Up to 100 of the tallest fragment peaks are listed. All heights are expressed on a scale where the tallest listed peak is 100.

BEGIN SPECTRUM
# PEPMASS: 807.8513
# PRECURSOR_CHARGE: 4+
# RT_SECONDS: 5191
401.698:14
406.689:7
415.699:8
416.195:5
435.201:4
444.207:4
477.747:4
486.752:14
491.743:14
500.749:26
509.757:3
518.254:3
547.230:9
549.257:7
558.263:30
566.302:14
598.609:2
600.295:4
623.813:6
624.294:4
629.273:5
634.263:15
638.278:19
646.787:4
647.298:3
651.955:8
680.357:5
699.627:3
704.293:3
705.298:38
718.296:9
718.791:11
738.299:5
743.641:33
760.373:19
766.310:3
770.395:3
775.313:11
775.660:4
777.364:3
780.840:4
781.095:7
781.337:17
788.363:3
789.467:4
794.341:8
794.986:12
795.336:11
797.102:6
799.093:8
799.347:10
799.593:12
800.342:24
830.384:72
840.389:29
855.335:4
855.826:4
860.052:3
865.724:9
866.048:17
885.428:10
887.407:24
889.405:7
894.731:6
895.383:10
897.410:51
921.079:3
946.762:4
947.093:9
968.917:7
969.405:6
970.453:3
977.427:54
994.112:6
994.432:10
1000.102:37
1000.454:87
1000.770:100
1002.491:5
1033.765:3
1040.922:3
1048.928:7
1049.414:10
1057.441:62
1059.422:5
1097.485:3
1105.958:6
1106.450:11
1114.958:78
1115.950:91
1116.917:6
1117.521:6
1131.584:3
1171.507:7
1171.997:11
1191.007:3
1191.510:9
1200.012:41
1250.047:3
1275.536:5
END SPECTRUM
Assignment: TEC(cam)RSPVGLDC(cam)C(cam)NC(cam)C(cam)LDLANRC(cam)ELQK (prob. 99%)
Formula: C125H210N42O46S6
Precursor mass error: +1.6 ppm
Share of listed intensity explained: 60%
Precursor neutral mass: 3227.376 Da
Order not fixed by the main ion series: T1-E2, P6-V7, A19-K26
What each peak is: b7-H2O++ 406.689, b7++ 415.699, b8-H2O++ 435.201, b8++ 444.207, b9-H2O++ 491.743, b9++ 500.749, y8++ 509.757, b4 547.230, b10-H2O++ 549.257, b10++ 558.263, y9++ 566.302, y14+++ 598.609, y10++ 623.813, b11-H2O++ 629.273, b5 634.263, b11++ 638.278, y15+++ 651.955, y11++ 680.357, y16+++ 705.298, b12++ 718.296, b12++ 13C 718.791, y17+++ 743.641, y12++ 760.373, b13-H2O++ 766.310, b13++ 775.313, y18+++ 781.337, y19+++ 800.342, b7 830.384, y13++ 840.389, b14++ 855.335, y21+++ 865.724, b8 887.407, y22+++ 894.731, y14++ 897.410, y23+++ 946.762, y23+++ 13C 947.093, y15-NH3++ 968.917, y15++ 977.427, y24+++ 1000.102, y16-NH3++ 1048.928, b17++ 1049.414, y16++ 1057.441, y17-NH3++ 1106.450, y17++ 1114.958, y18++ 1171.507, y19-H2O++ 1191.007, y19++ 1200.012

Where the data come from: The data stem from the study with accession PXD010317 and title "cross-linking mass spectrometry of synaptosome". The sample comes from Mus musculus. Recorded for this sample: run type: fraction series; strain: C57BL/6; material: cerebellum; extract: synaptosome fraction; treatment: DSSO cross-linking; fraction: SCX fraction 18. The digestion used trypsin. Instrument used: LTQ Orbitrap Elite. Fragmentation used: CID.